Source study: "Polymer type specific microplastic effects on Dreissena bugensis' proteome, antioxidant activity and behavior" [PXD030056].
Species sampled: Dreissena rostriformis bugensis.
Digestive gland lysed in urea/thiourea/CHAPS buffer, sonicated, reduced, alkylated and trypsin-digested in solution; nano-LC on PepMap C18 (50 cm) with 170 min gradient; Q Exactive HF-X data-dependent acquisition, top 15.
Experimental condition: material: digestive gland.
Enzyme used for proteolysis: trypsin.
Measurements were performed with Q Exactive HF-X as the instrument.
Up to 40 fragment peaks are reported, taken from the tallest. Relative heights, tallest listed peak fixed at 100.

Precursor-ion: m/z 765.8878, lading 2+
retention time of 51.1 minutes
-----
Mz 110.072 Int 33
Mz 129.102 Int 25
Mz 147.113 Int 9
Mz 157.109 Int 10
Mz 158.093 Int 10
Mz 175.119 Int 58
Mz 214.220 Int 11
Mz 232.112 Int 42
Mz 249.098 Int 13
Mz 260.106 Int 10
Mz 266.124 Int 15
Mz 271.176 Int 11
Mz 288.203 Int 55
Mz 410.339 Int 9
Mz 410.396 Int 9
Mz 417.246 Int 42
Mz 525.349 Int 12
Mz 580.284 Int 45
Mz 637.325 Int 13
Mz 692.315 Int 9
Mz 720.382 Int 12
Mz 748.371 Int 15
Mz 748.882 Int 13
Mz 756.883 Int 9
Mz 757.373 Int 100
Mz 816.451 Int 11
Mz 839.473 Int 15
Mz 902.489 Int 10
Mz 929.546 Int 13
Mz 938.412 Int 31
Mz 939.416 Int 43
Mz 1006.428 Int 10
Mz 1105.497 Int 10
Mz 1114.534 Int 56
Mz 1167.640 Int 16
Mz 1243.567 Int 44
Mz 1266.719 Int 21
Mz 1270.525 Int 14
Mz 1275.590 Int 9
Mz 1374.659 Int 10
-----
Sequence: RVAVVQGEC[+57.0215]DELR
P(correct): 0.99
Modifications: carbamidomethylation on C9 | Formula: C62H107N21O22S | Theoretical neutral mass: 1529.7620 Da | Precursor mass error: -0.6 ppm | Share of listed intensity explained: 51%
Peaks accounted for: 175.119 -> y1, 288.203 -> y2, 417.246 -> y3, 1006.428 -> y8, 1105.497 -> y9, 1275.590 -> y11, 1374.659 -> y12, 525.349 -> b5, 839.473 -> b8, 1114.534 -> b10, 1243.567 -> b11, 157.109 -> y1-H2O, 158.093 -> y1-NH3, 271.176 -> y2-NH3, 756.883 -> parent-H2O++, 757.373 -> parent-NH3++